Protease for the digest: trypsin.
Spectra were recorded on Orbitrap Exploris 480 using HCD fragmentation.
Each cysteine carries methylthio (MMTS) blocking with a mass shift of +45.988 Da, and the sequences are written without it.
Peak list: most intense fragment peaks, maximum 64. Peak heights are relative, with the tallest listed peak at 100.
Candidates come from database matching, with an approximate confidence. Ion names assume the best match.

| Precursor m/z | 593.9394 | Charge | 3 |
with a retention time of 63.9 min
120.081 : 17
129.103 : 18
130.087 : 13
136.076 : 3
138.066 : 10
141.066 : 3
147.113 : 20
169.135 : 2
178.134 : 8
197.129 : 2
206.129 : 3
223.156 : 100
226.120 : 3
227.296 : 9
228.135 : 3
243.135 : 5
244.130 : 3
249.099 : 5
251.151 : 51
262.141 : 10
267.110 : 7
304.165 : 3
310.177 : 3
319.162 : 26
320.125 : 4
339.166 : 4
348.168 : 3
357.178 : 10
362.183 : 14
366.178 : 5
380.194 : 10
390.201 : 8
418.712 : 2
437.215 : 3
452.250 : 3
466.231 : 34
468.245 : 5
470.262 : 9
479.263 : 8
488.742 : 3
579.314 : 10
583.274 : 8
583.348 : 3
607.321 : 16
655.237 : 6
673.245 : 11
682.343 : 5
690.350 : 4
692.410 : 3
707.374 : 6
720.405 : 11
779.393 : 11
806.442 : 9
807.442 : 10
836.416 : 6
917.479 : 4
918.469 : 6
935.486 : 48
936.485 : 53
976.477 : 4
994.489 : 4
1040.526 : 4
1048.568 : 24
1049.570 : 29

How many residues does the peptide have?
The peptide has 17 residues.

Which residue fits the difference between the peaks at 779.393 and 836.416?
The spacing of 57.023 matches glycine (G), whose residue mass is 57.021.

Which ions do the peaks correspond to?
ion	m/z
y1-H2O	129.103
y1-NH3	130.087
immonium Y	136.076
y1	147.113
b2-H2O	249.099
b2	267.110
y2	310.177
b3-H2O	348.168
b3	366.178
y7 2+	390.201
y8 2+	418.712
b4	437.215
y4	468.245
y10-H2O 2+	488.742
y5	583.274
b6-H2O	655.237
b6	673.245
y6	682.343
y7	779.393
y8	836.416
y10-H2O	976.477
y10	994.489

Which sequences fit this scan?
{"EHVACSIGTGPVDSAYK": "99%"}

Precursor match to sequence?
Calc. m/z 593.9395, error -0.2 ppm.

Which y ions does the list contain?
y1, y2, y4, y5, y6, y7, y8 and y10.